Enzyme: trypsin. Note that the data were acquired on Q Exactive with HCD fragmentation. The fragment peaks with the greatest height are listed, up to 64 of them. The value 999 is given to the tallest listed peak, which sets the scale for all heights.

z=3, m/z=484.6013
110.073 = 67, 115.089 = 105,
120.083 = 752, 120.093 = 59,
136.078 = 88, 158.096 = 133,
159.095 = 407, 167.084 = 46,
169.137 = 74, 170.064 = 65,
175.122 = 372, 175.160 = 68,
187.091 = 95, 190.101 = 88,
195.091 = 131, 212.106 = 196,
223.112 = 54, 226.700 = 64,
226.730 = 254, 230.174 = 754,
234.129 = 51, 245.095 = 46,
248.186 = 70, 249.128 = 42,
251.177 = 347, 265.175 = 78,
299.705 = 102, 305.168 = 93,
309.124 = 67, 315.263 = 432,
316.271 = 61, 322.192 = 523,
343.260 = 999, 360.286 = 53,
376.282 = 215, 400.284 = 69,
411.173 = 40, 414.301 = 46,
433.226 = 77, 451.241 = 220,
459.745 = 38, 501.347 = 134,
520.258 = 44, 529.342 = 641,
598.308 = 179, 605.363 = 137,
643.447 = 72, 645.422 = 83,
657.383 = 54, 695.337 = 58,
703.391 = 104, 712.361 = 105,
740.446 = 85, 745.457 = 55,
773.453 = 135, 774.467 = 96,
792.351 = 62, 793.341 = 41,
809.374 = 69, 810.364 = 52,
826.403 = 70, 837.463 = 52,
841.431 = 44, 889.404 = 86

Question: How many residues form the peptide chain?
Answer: The peptide has 9 residues.

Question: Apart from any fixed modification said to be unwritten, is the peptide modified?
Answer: Yes. Modification list: a TMT 6/10/11-plex tag on the N-terminus.

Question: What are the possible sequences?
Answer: [TMT6plex]-IWPNNFEFR [0.99]

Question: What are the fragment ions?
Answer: 175.122: y1, 322.192: y2, 451.241: y3, 598.308: y4, 712.361: y5, 826.403: y6, 343.260: b1, 529.342: b2, 740.446: b4, 158.096: y1-NH3, 305.168: y2-NH3, 433.226: y3-H2O, 695.337: y5-NH3, 809.374: y6-NH3, 837.463: b5-NH3, 315.263: a1, 501.347: a2, 212.106: PN internal, 120.083: imm F, 159.095: imm W, 230.174: tag ion, 316.271: a1 13C, 810.364: y6-NH3 13C